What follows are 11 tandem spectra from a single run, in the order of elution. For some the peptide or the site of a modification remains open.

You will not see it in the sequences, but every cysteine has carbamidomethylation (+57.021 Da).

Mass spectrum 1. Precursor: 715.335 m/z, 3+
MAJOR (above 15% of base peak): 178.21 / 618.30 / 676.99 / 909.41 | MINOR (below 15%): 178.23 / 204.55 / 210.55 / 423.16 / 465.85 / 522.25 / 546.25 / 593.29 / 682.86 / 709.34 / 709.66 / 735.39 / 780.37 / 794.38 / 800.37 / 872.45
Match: DHRHPHEPHEHGRPPPPD
Estimated confidence: fairly confident
Molecular formula: C92H130N34O27
Cleavages seen: 7 of 17
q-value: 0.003
Matched peaks: y5 = 522.25; y7 = 735.39; y8 = 872.45; y11^2 = 618.30; y17^3 = 676.99; b4 = 546.25; b6 = 780.37; b7 = 909.41; precursor-H2O^3 = 709.34; precursor-NH3^3 = 709.66

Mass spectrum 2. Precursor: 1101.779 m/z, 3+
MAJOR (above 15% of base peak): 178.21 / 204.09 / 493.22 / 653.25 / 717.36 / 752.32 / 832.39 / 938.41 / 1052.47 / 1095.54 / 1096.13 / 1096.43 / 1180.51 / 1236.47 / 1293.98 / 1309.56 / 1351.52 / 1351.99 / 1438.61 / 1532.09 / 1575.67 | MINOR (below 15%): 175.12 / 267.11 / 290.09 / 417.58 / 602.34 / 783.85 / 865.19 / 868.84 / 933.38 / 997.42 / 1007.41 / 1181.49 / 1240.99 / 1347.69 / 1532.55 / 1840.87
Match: KLCSLDN(+0.98)GECDQFCHEEQNSVVCSCAR
Estimated confidence: confident
Molecular formula: C129H203N41O51S5
Cleavages seen: 13 of 26
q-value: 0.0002
Matched peaks: y1 = 175.12; y4 = 493.22; y5 = 653.25; y6 = 752.32; y8 = 938.41; y9 = 1052.47; y10 = 1180.51; y11 = 1309.56; y12 = 1438.61; y13 = 1575.67; y20^2 = 1236.47; y21^2 = 1293.98; y22^2 = 1351.52; b5 = 602.34; b6 = 717.36; b7 = 832.39; b15^2 = 933.38; y16-NH3^2 = 997.42

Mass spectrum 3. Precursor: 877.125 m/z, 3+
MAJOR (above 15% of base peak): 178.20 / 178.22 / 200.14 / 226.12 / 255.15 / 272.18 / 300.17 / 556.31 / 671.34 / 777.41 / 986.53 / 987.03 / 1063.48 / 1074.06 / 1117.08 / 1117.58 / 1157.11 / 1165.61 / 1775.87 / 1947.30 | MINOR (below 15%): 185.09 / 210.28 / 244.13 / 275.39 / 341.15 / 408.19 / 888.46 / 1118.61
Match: WLPSSSPVTGYRVTTTPKN(+0.98)GPGPTK
Estimated confidence: fairly confident
Molecular formula: C118H185N31O37
Cleavages seen: 5 of 24
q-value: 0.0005
Matched peaks: y6 = 556.31; y7 = 671.34; y19^2 = 986.53; y22^2 = 1117.08; y23^2 = 1165.61; y23^3 = 777.41; b2 = 300.17; a2 = 272.18; int(PS) = 185.09; y19^2 iso1 = 987.03; y22^2 iso1 = 1117.58

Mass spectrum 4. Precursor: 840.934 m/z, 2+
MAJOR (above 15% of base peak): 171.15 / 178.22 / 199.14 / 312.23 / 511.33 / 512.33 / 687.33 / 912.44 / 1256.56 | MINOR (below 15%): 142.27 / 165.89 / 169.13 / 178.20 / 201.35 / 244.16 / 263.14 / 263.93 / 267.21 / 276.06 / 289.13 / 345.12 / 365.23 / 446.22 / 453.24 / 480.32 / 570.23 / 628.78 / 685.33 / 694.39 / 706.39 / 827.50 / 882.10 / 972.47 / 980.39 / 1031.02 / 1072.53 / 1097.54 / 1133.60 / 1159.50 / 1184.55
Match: VVLLPSCPGAPGSP(+15.99)GEK
Estimated confidence: doubtful
Matched peaks: y4 = 446.22; y7 = 687.33; y10 = 912.44; y12 = 1159.50; y13 = 1256.56; y13^2 = 628.78; y14^2 = 685.33; b2 = 199.14; b3 = 312.23; a2 = 171.15; int(PSC) = 345.12

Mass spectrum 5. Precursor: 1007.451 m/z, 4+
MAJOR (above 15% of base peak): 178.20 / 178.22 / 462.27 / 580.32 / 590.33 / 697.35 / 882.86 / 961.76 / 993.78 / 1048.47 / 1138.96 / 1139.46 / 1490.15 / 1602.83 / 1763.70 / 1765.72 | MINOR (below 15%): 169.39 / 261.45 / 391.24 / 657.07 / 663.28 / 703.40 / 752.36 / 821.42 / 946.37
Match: KCSGTEGSVAAPPPVAQLPDAETPSEEDCM(+15.99)FGN(+0.98)GKGYR
Estimated confidence: tentative
Matched peaks: y5 = 580.32; y7 = 752.36; y15 = 1763.70; y20^2 = 1138.96; y27^2 = 1490.15; y27^3 = 993.78; b6 = 663.28; b11 = 1048.47; int(PPPV) = 391.24; int(PPPVA) = 462.27; int(PPPVAQ) = 590.33; y20^2 iso1 = 1139.46

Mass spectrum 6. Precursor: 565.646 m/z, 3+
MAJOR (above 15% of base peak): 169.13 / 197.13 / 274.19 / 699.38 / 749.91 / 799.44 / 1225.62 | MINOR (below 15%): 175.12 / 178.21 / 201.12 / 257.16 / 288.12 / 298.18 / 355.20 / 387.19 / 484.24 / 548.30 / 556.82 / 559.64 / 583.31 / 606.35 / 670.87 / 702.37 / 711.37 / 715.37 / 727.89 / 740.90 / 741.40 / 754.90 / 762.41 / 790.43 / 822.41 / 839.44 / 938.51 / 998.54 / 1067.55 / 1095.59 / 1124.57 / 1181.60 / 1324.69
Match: PVTGEVPPRYPLDVR
Estimated confidence: confident
Molecular formula: C77H123N21O22
Cleavages seen: 9 of 14
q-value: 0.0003
Matched peaks: y1 = 175.12; y2 = 274.19; y6 = 762.41; y9^2 = 556.82; y10^2 = 606.35; y11^2 = 670.87; y12^2 = 699.38; y13^2 = 749.91; y14^2 = 799.44; b2 = 197.13; b3 = 298.18; b4 = 355.20; b5 = 484.24; b6 = 583.31; b13^2 = 711.37; y2-NH3 = 257.16; y8-NH3 = 998.54; y9-NH3 = 1095.59; y9-NH3^2 = 548.30; y13-H2O^2 = 740.90; y14-H2O^2 = 790.43; b13-H2O^2 = 702.37; a2 = 169.13; precursor-H2O^3 = 559.64; int(VT) = 201.12; int(TGE) = 288.12; int(VTGE) = 387.19; y13-H2O^2 iso1 = 741.40

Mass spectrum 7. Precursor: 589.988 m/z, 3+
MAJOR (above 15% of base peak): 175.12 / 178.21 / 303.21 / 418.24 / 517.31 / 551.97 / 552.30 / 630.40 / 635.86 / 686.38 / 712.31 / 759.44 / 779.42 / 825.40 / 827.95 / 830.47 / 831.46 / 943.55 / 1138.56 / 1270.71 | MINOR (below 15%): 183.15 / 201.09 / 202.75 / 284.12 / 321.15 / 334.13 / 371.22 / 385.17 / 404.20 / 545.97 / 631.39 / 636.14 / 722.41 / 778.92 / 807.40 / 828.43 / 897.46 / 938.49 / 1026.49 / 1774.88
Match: LPDATPTELAELVN(+0.98)KR
Estimated confidence: confident
Molecular formula: C77H130N20O27
Cleavages seen: 12 of 15
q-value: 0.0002
Matched peaks: y1 = 175.12; y2 = 303.21; y3 = 418.24; y4 = 517.31; y5 = 630.40; y6 = 759.44; y7 = 830.47; y8 = 943.55; y11 = 1270.71; y11^2 = 635.86; y12^2 = 686.38; y14^2 = 779.42; y15^2 = 827.95; y15^3 = 552.30; b8 = 825.40; b9 = 938.49; b11 = 1138.56; b8-H2O = 807.40; a2 = 183.15; int(AE) = 201.09; int(PDA) = 284.12; int(PDAT) = 385.17

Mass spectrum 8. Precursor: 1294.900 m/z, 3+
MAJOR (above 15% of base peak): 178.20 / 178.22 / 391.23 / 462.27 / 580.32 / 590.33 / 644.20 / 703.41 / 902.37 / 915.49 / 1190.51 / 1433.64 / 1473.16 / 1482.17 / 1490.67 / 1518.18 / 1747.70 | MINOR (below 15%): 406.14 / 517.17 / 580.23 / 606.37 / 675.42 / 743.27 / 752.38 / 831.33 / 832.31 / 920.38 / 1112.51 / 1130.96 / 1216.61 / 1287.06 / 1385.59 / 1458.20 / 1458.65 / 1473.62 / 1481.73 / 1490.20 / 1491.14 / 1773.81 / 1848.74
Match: CSGTEGSVAAPPPVAQLPDAETPSEEDCMFGN(+0.98)GKGYR
Estimated confidence: fairly confident
Molecular formula: C162H248N44O61S3
Cleavages seen: 10 of 36
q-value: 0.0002
Matched peaks: y5 = 580.32; y7 = 752.38; y10 = 1190.51; y15 = 1747.70; y16 = 1848.74; y20^2 = 1130.96; y23^2 = 1287.06; y26^2 = 1433.64; y27^2 = 1482.17; b4 = 406.14; b10 = 920.38; y27-H2O^2 = 1473.16; b5-H2O = 517.17; b9-H2O = 831.33; b10-H2O = 902.37; int(PPPV) = 391.23; int(PPPVA) = 462.27; int(PPPVAQ) = 590.33; int(PPVAQL) = 606.37

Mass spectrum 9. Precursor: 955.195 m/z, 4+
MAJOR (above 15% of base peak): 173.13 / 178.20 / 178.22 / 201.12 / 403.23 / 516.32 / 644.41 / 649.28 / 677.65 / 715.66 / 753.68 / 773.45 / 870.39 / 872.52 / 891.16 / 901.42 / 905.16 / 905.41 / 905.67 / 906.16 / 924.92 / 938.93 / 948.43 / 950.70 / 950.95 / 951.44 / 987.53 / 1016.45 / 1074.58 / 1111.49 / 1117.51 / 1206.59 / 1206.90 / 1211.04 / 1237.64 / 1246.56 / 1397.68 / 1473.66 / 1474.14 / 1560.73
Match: unassigned

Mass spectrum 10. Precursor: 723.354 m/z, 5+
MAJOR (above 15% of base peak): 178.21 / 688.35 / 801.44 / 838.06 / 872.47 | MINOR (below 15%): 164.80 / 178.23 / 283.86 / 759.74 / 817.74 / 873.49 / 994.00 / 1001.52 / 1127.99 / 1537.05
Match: HYFPRHPNVFGFCKADLFYDVEALDLESPK with an M+1 precursor
Estimated confidence: tentative
Matched peaks: y6 = 688.35; y7 = 801.44; y8 = 872.47; y9 = 1001.52; b20^3 = 838.06

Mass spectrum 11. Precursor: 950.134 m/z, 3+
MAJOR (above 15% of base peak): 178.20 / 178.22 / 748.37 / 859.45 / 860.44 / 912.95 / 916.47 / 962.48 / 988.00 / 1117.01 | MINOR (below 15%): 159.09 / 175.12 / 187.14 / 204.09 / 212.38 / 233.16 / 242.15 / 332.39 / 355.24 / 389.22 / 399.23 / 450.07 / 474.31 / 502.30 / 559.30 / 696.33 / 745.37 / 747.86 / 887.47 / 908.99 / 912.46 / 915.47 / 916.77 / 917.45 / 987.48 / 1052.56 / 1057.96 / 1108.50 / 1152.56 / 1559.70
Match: LFLGALPGEDSSTSFCLHGLWAQGQR with an M+1 precursor
Estimated confidence: fairly confident
Molecular formula: C127H191N35O38S
Cleavages seen: 7 of 25
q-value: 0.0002
Matched peaks: y1 = 175.12; y5 = 559.30; y6 = 745.37; y8 = 915.47; y9 = 1052.56; y20^2 = 1117.01; b5 = 502.30; y20-NH3^2 = 1108.50; a2 = 233.16; a5 = 474.31; int(LGA) = 242.15; int(LGAL) = 355.24; int(FLGA) = 389.22; Imm-W = 159.09; y8 iso1 = 916.47

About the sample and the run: Material from Macaca mulatta was analysed. The sample: material: depleted plasma; health: cortical injury of primary motor cortex; time: 14 days after injury (before second infusion). Peptides were produced with trypsin as the protease. Run on Orbitrap Fusion Lumos, fragmented with HCD.